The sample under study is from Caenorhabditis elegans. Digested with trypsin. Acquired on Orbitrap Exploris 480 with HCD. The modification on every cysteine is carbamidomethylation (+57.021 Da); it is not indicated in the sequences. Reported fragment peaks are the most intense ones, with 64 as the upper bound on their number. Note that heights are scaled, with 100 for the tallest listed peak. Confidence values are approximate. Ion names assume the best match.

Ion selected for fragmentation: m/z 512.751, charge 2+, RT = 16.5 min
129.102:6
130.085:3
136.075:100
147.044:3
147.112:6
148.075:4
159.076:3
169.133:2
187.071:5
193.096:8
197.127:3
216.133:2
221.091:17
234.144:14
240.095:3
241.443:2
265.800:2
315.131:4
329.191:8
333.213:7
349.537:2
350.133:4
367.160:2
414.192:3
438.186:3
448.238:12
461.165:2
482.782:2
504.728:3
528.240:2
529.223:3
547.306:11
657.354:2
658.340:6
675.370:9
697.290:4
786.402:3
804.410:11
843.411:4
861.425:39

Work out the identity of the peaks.
147.112 y1 | 234.144 y2 | 333.213 y3 | 448.238 y4 | 547.306 y5 | 675.370 y6 | 804.410 y7 | 861.425 y8 | 221.091 b2 | 350.133 b3 | 129.102 y1-H2O | 130.085 y1-NH3 | 216.133 y2-H2O | 657.354 y6-H2O | 658.340 y6-NH3 | 786.402 y7-H2O | 843.411 y8-H2O | 461.165 b4-NH3 | 193.096 a2 | 159.076 internal GE-CO | 187.071 internal GE | 315.131 internal GEQ | 136.075 immonium Y

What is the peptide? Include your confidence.
YGEQVDVSK
Confidence: 0.99
Close rivals: none

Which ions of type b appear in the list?
b2 and b3.

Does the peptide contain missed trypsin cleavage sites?
No site was missed.

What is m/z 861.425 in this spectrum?
The ion at m/z 861.425 is y8, corresponding to the last 8 residues (GEQVDVSK), charge 1+.